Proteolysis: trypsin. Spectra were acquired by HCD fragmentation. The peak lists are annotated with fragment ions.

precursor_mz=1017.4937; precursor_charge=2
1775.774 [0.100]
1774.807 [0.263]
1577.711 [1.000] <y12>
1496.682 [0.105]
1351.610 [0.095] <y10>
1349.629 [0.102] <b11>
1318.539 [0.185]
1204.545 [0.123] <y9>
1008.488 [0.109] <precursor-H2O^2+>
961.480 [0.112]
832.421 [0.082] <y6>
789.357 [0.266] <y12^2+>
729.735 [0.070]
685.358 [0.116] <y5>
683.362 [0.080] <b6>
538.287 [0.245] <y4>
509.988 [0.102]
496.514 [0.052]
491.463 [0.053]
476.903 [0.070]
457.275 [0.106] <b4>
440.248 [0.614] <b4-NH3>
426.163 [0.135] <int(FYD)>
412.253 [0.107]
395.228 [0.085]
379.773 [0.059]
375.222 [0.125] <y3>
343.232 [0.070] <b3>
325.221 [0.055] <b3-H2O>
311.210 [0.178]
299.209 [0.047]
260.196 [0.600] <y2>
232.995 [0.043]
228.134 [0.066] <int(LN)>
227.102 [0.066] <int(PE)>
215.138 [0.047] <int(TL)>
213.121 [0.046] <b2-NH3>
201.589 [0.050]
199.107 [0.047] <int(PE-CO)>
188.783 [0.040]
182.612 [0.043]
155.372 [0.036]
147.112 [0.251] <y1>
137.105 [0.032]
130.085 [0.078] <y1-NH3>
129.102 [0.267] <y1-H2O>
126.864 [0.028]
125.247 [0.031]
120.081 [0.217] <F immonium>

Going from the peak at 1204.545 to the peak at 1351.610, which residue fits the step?
Peak-to-peak difference 147.065; matches phenylalanine (F), residue mass 147.068.

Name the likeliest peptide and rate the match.
KTLNPEFNEEFFYDIK, 0.99

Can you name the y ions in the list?
y1, y2, y3, y4, y5, y6, y9, y10 and y12.